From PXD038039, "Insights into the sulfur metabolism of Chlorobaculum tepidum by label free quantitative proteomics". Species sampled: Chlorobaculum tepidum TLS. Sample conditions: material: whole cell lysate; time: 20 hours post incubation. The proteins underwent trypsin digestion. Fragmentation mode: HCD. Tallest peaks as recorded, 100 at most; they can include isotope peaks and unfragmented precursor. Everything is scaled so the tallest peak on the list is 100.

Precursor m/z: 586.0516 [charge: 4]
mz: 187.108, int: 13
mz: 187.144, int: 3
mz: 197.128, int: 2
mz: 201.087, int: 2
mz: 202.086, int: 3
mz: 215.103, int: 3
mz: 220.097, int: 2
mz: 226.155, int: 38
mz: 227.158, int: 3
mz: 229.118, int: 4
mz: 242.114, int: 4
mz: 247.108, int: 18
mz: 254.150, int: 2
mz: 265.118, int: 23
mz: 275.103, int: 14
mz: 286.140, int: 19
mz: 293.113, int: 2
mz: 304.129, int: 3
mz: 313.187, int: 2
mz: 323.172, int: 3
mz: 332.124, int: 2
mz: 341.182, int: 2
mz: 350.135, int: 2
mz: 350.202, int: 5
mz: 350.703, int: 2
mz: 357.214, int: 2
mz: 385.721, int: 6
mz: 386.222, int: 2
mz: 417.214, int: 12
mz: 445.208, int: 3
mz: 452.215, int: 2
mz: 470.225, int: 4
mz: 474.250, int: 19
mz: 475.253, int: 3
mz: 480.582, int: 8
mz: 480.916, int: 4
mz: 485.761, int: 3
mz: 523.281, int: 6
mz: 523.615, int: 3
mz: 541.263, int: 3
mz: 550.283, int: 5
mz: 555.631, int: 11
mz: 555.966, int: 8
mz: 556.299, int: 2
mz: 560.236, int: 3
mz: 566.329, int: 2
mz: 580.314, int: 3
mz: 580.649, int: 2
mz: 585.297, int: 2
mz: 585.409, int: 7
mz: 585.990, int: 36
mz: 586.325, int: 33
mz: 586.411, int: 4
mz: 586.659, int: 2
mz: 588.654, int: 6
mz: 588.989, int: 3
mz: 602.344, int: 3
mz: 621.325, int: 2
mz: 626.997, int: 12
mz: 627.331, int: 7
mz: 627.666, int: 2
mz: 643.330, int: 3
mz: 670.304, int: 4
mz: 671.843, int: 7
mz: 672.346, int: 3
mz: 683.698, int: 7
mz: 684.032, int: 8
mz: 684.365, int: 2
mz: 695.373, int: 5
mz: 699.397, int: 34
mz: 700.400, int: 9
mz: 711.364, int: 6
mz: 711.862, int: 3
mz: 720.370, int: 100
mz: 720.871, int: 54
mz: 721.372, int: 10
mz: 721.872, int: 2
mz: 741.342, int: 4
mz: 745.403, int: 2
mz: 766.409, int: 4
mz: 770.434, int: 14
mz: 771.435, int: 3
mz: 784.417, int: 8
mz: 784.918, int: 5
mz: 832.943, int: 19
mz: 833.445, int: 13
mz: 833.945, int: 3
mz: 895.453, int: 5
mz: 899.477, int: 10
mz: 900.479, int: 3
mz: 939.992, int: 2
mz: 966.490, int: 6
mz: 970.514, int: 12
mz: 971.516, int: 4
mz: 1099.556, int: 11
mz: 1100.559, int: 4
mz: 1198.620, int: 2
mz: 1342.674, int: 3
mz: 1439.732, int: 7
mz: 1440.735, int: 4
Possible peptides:
1. EYGIDVPKPGSVEAEAPKPMAR | high
Share of listed intensity explained: 79%; Cleavages seen: 17 of 21; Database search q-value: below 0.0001; Source protein: Probable phosphoketolase (CT1524, Q8KCA0); Residues: 381-402
Fragment matches:
ion	m/z
int SV	187.108
int VP	197.128
int EA	201.087
int DV	215.103
int PK	226.155
int PK 13C	227.158
y4-NH3++	229.118
int PGS	242.114
a2	265.118
b2-H2O	275.103
int GID	286.140
b2	293.113
b3-H2O	332.124
int PGSV	341.182
b3	350.135
y6++	350.202
y6++ 13C	350.703
y7++	385.721
y7++ 13C	386.222
b4-H2O	445.208
int PGSVE	470.225
y4	474.250
y4 13C	475.253
y14+++	480.582
y14+++ 13C	480.916
y9++	485.761
y15+++	523.281
y15+++ 13C	523.615
int PGSVEA	541.263
y10++	550.283
y16+++	555.631
y16+++ 13C	555.966
y16+++ 13C2	556.299
b5-H2O	560.236
int PKPGSV	566.329
y17+++	588.654
y17+++ 13C	588.989
y5	602.344
y18+++	626.997
y18+++ 13C	627.331
y18+++ 13C2	627.666
y12++	643.330
y13++	671.843
y13++ 13C	672.346
y20+++	683.698
y20+++ 13C	684.032
y20+++ 13C2	684.365
y6	699.397
y6 13C	700.400
y14-H2O++	711.364
y14-H2O++ 13C	711.862
y14++	720.370
y14++ 13C	720.871
y14++ 13C2	721.372
y14++ 13C3	721.872
y7	770.434
y7 13C	771.435
y15++	784.417
y15++ 13C	784.918
y16++	832.943
y16++ 13C	833.445
y16++ 13C2	833.945
y8	899.477
y8 13C	900.479
y18++	939.992
y9	970.514
y9 13C	971.516
y10	1099.556
y10 13C	1100.559
y11	1198.620
y13	1342.674
y14	1439.732
y14 13C	1440.735